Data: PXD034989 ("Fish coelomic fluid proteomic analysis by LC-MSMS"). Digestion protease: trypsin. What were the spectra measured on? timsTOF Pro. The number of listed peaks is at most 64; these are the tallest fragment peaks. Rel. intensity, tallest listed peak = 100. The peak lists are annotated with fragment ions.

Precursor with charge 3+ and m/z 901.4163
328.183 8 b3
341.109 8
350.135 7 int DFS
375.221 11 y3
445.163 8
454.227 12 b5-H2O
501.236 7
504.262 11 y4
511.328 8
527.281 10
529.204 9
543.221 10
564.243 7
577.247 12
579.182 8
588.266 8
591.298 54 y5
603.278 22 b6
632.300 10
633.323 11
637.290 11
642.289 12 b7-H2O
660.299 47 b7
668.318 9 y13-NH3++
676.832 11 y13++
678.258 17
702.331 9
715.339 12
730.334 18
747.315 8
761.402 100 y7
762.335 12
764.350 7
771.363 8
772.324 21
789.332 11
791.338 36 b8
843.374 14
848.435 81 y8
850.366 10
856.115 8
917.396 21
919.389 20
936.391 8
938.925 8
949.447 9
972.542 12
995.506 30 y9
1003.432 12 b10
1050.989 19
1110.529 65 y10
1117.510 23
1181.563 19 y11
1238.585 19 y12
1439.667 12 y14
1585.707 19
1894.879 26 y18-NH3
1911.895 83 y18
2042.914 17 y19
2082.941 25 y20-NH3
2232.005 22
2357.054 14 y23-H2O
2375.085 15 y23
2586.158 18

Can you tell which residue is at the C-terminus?
K, lysine.

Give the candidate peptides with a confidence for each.
DVLSGMGMPDIFSNGADFSGISEDLK - firm, 99%